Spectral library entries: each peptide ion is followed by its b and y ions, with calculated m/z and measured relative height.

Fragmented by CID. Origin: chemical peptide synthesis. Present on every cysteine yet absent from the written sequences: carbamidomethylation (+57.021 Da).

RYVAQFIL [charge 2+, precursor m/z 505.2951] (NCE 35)
[
245.186=3 "y2"
383.206=14 "b6++"
392.254=4 "y3"
439.748=100 "b7++"
490.277=1 "b4"
618.336=7 "b5"
765.404=23 "b6"
878.488=9 "b7"
]

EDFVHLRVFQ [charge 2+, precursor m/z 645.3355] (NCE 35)
[
245.077=6 "b2"
294.145=12 "y2"
392.145=23 "b3"
393.213=6 "y3"
400.232=41 "y6++"
449.233=5 "b7++"
449.767=11 "y7++"
491.214=5 "b4"
498.767=16 "b8++"
523.301=59 "y8++"
549.314=64 "y4"
572.301=53 "b9++"
580.814=14 "y9++"
628.273=39 "b5"
662.398=50 "y5"
741.357=25 "b6"
799.457=100 "y6"
897.458=16 "b7"
898.526=22 "y7"
996.526=20 "b8"
1045.594=3 "y8"
1143.595=20 "b9"
]

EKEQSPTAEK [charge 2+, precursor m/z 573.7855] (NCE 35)
[
258.145=26 "b2"
273.150=4 "y5++"
276.155=11 "y2"
347.193=21 "y3"
380.695=6 "y7++"
387.187=15 "b3"
436.211=9 "b8++"
500.733=19 "b9++"
509.264=64 "y9++"
515.246=11 "b4"
545.293=77 "y5"
602.278=15 "b5"
632.325=72 "y6"
760.384=38 "y7"
800.378=2 "b7"
871.416=11 "b8"
889.426=100 "y8"
1000.458=15 "b9"
]

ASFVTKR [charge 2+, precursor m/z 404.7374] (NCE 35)
[
159.076=5 "b2"
175.119=49 "y1"
252.169=2 "y4++"
303.214=8 "y2"
306.145=10 "b3"
317.682=2 "b6++"
325.703=100 "y5++"
369.219=43 "y6++"
503.330=47 "y4"
506.261=4 "b5"
650.398=25 "y5"
737.430=2 "y6"
]

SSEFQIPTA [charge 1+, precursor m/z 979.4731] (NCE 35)
[
401.239=2 "y4"
451.182=2 "b4"
579.241=5 "b5"
676.366=2 "y6"
692.325=100 "b6"
789.378=2 "b7"
890.425=6 "b8"
]

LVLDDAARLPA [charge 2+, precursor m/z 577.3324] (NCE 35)
[
187.108=22 "y2"
213.160=12 "b2"
300.192=16 "y3"
326.244=9 "b3"
427.740=7 "b8++"
441.271=6 "b4"
456.293=16 "y4"
471.256=22 "y9++"
484.282=7 "b9++"
520.790=20 "y10++"
527.330=14 "y5"
532.809=16 "b10++"
556.298=10 "b5"
598.367=7 "y6"
627.335=10 "b6"
698.372=9 "b7"
713.394=12 "y7"
828.421=17 "y8"
854.473=28 "b8"
941.505=33 "y9"
967.557=100 "b9"
]

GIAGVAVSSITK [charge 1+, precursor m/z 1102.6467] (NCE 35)
[
361.245=1 "y3"
398.240=27 "b5"
448.277=28 "y4"
469.277=24 "b6"
535.309=100 "y5"
568.345=41 "b7"
634.377=78 "y6"
655.377=29 "b8"
705.414=75 "y7"
742.409=17 "b9"
804.483=17 "y8"
855.493=21 "b10"
861.504=46 "y9"
932.541=56 "y10"
956.541=36 "b11"
1045.625=2 "y11"
]

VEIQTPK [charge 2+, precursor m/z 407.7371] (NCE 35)
[
229.118=55 "b2"
244.166=3 "y2"
293.682=2 "y5++"
342.202=7 "b3"
345.213=7 "y3"
358.203=2 "y6++"
470.261=2 "b4"
473.272=14 "y4"
586.356=100 "y5"
715.398=11 "y6"
]

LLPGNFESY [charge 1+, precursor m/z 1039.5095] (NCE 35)
[
545.224=5 "y4"
642.361=1 "b6"
771.404=3 "b7"
813.341=100 "y7"
858.436=10 "b8"
]

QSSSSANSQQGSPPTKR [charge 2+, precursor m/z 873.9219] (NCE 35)
[
404.262=5 "y3"
477.194=3 "b5"
501.314=5 "y4"
598.367=100 "y5"
600.310=7 "y11++"
635.829=5 "y12++"
679.345=17 "y13++"
685.399=9 "y6"
722.861=7 "y14++"
742.421=28 "y7"
749.306=5 "b8"
766.377=31 "y15++"
786.866=5 "b16++"
809.893=21 "y16++"
877.365=2 "b9"
998.538=7 "y9"
1085.570=9 "y10"
1149.477=10 "b12"
1199.613=7 "y11"
1270.650=19 "y12"
1357.682=5 "y13"
1444.714=5 "y14"
1572.725=10 "b16"
]

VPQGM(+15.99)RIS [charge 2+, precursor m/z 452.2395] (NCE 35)
[
197.128=3 "b2"
325.187=2 "b3"
343.176=3 "b6++"
354.179=5 "y6++"
375.235=1 "y3"
399.718=19 "b7++"
402.705=100 "y7++"
579.292=10 "y5"
707.350=10 "y6"
804.403=2 "y7"
]

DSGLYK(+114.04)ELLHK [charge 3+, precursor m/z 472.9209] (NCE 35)
[
203.066=6 "b2"
260.088=1 "b3"
373.172=2 "b4"
397.256=2 "y3"
441.264=7 "y6++"
454.211=5 "b7++"
510.340=2 "y4"
522.795=22 "y7++"
579.338=11 "y8++"
607.848=100 "y9++"
635.825=2 "b10++"
651.364=6 "y10++"
]

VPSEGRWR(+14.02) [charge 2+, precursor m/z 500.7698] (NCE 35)
[
189.135=14 "y1"
197.128=6 "b2"
284.160=2 "b3"
294.672=29 "y4++"
359.193=5 "y5++"
375.214=12 "y2"
402.709=31 "y6++"
406.706=17 "b7++"
413.203=10 "b4"
451.236=100 "y7++"
470.225=7 "b5"
588.336=14 "y4"
626.326=9 "b6"
717.379=2 "y5"
804.411=9 "y6"
812.405=15 "b7"
901.464=2 "y7"
]

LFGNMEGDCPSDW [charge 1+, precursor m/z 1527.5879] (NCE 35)
[
504.209=13 "y4"
664.240=28 "y5"
692.307=5 "b6"
749.329=2 "b7"
779.266=2 "y6"
836.288=21 "y7"
864.356=23 "b8"
965.331=23 "y8"
1024.386=31 "b9"
1096.371=17 "y9"
1121.439=2 "b10"
1208.471=11 "b11"
1210.414=9 "y10"
1267.435=29 "y11"
1323.498=100 "b12"
1414.504=5 "y12"
]